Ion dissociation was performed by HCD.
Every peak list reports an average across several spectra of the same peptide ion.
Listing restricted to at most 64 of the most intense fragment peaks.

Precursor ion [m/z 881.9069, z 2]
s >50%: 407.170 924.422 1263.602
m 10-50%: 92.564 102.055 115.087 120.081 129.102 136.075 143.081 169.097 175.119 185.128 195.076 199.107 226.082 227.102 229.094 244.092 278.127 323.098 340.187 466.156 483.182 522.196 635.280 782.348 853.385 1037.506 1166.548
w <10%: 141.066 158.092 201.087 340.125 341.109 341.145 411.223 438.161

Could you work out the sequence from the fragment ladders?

The precursor at m/z 881.9069, charge 2+, has a neutral mass of 1761.799 Da.

Beginning at water plus a proton (19.018), read the y ions from the C-terminus:
y1 175.119: +156.101 = R
y2 278.127: +103.008 = C
y3 407.170: +129.043 = E
y4 522.196: +115.026 = D
y5 635.280: +113.084 = L/I
y6 782.348: +147.068 = F
y7 853.385: +71.037 = A
y8 924.422: +71.037 = A
y9 1037.506: +113.084 = L/I
y10 1166.548: +129.042 = E
y11 1263.602: +97.054 = P
From the final y ion to the whole peptide (MH+): 499.20 = unidentified residues

Together the steps give {499.20}PELAAFLDECR, with each open stretch written as its mass. L is written for L/I.

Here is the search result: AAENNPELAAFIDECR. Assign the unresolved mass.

Gap 499.20 -> AAENN (499.203)
Peptide mass: 1761.799 Da (calculated).

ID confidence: confident, 99%
Peak identities: 175.119 -> y1, 278.127 -> y2, 407.170 -> y3, 522.196 -> y4, 635.280 -> y5, 782.348 -> y6, 853.385 -> y7, 924.422 -> y8, 1037.506 -> y9, 1166.548 -> y10, 1263.602 -> y11, 143.081 -> b2, 158.092 -> y1-NH3, 483.182 -> b5-NH3, 115.087 -> a2, 185.128 -> internal LA, 199.107 -> internal PE-CO, 201.087 -> internal AE, 226.082 -> internal EN-H2O, 227.102 -> internal PE, 229.094 -> internal NN, 244.092 -> internal EN, 340.187 -> internal PEL, 341.145 -> internal NPE, 411.223 -> internal PELA, 102.055 -> imm. E, 120.081 -> imm. F